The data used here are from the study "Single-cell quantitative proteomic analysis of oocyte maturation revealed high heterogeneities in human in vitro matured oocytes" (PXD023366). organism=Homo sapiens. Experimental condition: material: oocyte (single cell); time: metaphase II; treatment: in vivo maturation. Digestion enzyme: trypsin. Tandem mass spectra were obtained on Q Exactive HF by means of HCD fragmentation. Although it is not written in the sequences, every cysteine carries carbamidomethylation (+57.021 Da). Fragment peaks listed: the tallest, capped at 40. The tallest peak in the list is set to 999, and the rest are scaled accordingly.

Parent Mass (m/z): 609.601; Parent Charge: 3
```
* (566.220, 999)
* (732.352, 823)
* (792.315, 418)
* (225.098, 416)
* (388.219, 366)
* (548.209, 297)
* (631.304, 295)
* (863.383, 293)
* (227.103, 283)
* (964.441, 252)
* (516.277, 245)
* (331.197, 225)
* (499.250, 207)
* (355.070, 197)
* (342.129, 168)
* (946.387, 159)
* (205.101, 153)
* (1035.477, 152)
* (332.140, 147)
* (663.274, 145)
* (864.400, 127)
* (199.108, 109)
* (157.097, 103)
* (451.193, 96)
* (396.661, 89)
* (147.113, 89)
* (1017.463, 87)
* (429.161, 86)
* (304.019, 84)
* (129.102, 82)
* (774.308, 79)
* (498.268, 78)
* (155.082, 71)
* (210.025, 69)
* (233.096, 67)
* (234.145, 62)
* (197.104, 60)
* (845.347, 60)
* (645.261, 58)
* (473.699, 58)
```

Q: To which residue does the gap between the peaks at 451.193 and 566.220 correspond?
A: Taking the difference yields 115.027, in agreement with aspartate (D), residue mass 115.027.

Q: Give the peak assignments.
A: 147.113 y(1), 234.145 y(2), 331.197 y(3), 388.219 y(4), 516.277 y(5), 631.304 y(6), 732.352 y(7), 964.441 y(9), 1035.477 y(10), 225.098 b(2), 451.193 b(4), 566.220 b(5), 663.274 b(6), 332.140 b(6)^2, 792.315 b(7), 396.661 b(7)^2, 129.102 y(1)-H2O, 157.097 y(3)-H2O^2, 498.268 y(5)-H2O, 499.250 y(5)-NH3, 1017.463 y(10)-H2O, 548.209 b(5)-H2O, 645.261 b(6)-H2O, 774.308 b(7)-H2O, 845.347 b(8)-H2O, 946.387 b(9)-H2O, 473.699 b(9)-H2O^2, 197.104 a(2), 155.082 GP internal, 199.108 PE-CO internal, 205.101 TM-CO internal, 227.103 PE internal, 233.096 TM internal, 342.129 PED internal, 429.161 SPED internal

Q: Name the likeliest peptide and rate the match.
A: HSPEDPEATMTDQGPSK - 99%

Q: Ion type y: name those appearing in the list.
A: y1, y2, y3, y4, y5, y6, y7, y9 and y10.

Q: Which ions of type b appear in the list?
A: b2, b4, b5, b6 and b7.

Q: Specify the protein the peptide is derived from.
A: NACHT, LRR and PYD domains-containing protein 5 (NLRP5, P59047), residues 149 to 165.

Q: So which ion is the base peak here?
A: m/z 566.220 is due to b(5), that is, the first 5 residues (HSPED), charge 1+.